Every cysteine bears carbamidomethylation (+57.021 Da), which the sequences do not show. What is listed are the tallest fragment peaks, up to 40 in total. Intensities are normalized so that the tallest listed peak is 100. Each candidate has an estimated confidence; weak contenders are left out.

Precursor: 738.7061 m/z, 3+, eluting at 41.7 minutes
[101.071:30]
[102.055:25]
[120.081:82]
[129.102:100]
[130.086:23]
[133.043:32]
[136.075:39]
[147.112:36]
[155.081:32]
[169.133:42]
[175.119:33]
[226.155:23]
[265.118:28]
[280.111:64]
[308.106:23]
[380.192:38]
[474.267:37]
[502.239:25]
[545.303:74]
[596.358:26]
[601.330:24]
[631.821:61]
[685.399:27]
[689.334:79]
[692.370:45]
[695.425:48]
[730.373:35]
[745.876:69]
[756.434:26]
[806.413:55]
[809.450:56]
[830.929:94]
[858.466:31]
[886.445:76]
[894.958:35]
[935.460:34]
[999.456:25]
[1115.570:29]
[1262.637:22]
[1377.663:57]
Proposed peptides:
1. GDGPVQGIIN[Deamidated]FEQKESNGPVK 99%
Elemental formula: C96H152N26O34; Calculated monoisotopic mass: 2213.0964 Da; Precursor mass error: +0.0 ppm; Explained intensity: 54%; Bond coverage: 10 of 20; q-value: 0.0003; Neutral mass: 2213.096 Da; Order not shown by the fragments: G1-V5, G7-I8, E12-Q13, S16-V20
Labelled peaks: {"147.112": "y1", "601.330": "y6", "730.373": "y7", "858.466": "y8", "1115.570": "y10", "1262.637": "y11", "631.821": "y11(2+)", "1377.663": "y12", "689.334": "y12(2+)", "745.876": "y13(2+)", "830.929": "y15(2+)", "894.958": "y16(2+)", "129.102": "y1-18", "130.086": "y1-17", "886.445": "y16-17(2+)", "155.081": "internal GP", "101.071": "Imm-Q", "102.055": "Imm-E", "120.081": "Imm-F"}

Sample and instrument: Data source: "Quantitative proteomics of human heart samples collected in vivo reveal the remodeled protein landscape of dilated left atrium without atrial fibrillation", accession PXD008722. The analysed material came from Homo sapiens. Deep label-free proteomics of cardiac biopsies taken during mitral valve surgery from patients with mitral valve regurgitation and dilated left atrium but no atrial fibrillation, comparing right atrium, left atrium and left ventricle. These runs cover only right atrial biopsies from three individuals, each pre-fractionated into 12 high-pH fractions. Recorded for this sample: material: right atrium biopsy; clinical group: mitral valve regurgitation; fraction: 3. Protease for the digest: trypsin. Recorded with HCD fragmentation (instrument: Q Exactive).